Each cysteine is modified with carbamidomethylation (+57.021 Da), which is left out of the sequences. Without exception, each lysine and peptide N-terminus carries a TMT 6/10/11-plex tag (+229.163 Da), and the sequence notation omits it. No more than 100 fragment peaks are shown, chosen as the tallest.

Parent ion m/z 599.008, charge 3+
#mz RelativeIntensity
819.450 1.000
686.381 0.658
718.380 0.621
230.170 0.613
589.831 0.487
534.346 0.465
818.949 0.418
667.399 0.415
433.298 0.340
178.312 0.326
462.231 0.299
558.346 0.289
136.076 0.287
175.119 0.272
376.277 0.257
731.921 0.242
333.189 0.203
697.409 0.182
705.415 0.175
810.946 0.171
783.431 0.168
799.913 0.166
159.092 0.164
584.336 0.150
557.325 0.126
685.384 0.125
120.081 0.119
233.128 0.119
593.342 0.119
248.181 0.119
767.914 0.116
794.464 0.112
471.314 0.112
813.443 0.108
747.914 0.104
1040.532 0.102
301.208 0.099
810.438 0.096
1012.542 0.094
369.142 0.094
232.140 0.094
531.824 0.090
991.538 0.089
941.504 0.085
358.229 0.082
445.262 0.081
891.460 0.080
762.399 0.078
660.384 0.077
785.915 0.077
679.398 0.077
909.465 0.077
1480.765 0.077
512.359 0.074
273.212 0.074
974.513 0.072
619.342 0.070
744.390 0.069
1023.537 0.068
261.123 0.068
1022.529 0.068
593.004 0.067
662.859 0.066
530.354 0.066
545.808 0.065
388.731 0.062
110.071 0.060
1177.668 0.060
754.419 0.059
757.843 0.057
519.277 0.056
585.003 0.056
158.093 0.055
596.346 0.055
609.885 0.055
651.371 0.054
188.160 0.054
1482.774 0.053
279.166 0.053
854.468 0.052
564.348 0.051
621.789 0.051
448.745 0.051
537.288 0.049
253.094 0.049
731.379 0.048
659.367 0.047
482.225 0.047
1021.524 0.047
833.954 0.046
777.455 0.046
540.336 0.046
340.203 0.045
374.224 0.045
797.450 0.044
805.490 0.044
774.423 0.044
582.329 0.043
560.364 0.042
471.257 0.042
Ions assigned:
- y1 +R, 175.119
- y2 +G, 232.140
- y3 +T, 333.189
- y4 +E, 462.231
- y7 +GKD, 991.538
- y8++ +V, 545.808
- y9++ +F, 619.342
- y10++ +S, 662.859
- y12++ +GL, 747.914
- b1 +A, 301.208
- b2 +G, 358.229
- b3 +L, 471.314
- b4 +S, 558.346
- b5 +F, 705.415
- b8++ +VGK, 609.885
- b9++ +D, 667.399
- b10++ +E, 731.921
- y1-NH3, 158.093
- y7-NH3, 974.513
- b4-H2O, 540.336
- a1, 273.212
- a4, 530.354
- p-H2O+++, 593.004
- imm. F, 120.081
- tag ion, 230.170
- p-H2O+++ M+1, 593.342
Top hit: AGLSFVGKDETGR
Conf.: very high, 99%
Other possibilities: n/a
Elemental formula: C73[13C]8H133N19[15N]2O24
Intensity explained: 29%
Cleavages seen: 11 of 12
Order taken from the database: G7-K8

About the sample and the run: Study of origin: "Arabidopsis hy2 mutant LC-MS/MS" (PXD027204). The biological material was derived from Arabidopsis thaliana. Experimental condition: strain: Col-4; material: seedlings; genotype: wild type; medium: half-strength Murashige and Skoog, 1% sucrose, agar; fraction: 5. Proteins were digested with trypsin. The mass spectrometer used was Orbitrap Fusion Lumos, with HCD as the fragmentation method.